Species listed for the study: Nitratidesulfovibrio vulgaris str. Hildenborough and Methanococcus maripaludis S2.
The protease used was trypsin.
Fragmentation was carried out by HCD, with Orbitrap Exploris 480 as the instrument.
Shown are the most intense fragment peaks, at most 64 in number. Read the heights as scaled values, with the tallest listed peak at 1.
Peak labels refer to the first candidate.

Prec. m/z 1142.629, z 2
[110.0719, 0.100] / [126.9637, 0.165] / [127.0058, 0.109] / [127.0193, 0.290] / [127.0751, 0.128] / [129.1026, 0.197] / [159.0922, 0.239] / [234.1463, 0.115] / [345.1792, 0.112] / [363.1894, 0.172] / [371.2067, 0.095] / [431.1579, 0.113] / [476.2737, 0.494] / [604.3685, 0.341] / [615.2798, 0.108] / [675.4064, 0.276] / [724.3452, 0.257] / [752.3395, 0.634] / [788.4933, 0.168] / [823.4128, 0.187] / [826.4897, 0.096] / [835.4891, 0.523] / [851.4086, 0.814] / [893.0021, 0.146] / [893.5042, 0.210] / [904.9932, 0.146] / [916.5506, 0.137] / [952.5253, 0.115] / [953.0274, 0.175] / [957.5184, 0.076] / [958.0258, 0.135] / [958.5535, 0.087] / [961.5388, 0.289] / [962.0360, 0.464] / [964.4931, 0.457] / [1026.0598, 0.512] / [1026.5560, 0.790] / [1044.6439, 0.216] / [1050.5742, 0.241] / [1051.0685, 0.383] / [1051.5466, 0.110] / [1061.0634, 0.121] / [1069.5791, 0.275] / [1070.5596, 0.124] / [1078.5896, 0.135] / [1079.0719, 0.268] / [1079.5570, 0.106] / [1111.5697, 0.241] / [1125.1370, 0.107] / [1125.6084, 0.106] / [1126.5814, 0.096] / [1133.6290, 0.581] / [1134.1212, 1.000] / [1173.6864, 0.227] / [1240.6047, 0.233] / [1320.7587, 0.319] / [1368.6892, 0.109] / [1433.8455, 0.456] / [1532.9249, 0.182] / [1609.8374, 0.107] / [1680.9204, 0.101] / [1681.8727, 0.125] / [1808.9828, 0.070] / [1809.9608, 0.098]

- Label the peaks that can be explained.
  parent-NH3++: 1134.1212
b7: 851.4086
b17++ 13C: 1026.5560
b6: 752.3395
parent-H2O++: 1133.6290
y14++: 835.4891
b17++: 1026.0598
y4: 476.2737
b16++ 13C: 962.0360
b8: 964.4931
y12: 1433.8455
y17++ 13C: 1051.0685
y5: 604.3685
y11: 1320.7587
b16++: 961.5388
y6: 675.4064
b18++: 1069.5791
a6: 724.3452
y17++: 1050.5742
b9: 1111.5697
immonium W: 159.0922
b10: 1240.6047
y10: 1173.6864
y9: 1044.6439
y15++ 13C: 893.5042
y1-H2O: 129.1026
a7: 823.4128
y13: 1532.9249
b16-NH3++: 953.0274
y3: 363.1894
y7: 788.4933
b15++: 904.9932
y15++: 893.0021
y8: 916.5506
y16++ 13C: 958.0258
b18-NH3++: 1061.0634
b16-H2O++: 952.5253
y2: 234.1463
int(WED): 431.1579
y3-H2O: 345.1792
b11: 1368.6892
b5: 615.2798
b13: 1609.8374
immonium H: 110.0719
y14-H2O++: 826.4897
b3: 371.2067
y16++: 957.5184
b15: 1808.9828

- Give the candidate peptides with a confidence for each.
  ALWEDHVLFEKQLAKLESK
Posterior probability: 99%

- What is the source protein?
  DUF465 domain-containing protein (DVU_1375, Q72CA8, Nitratidesulfovibrio vulgaris), residues 21 to 39.

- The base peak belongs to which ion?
  Ion: parent-NH3++. m/z: 1134.1212. Corresponds to the whole peptide after loss of ammonia.

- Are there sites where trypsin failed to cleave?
  Missed sites: 2, after K11 and K15.

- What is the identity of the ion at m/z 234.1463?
  The ion at m/z 234.1463 is y2, corresponding to the last 2 residues (SK), charge 1+.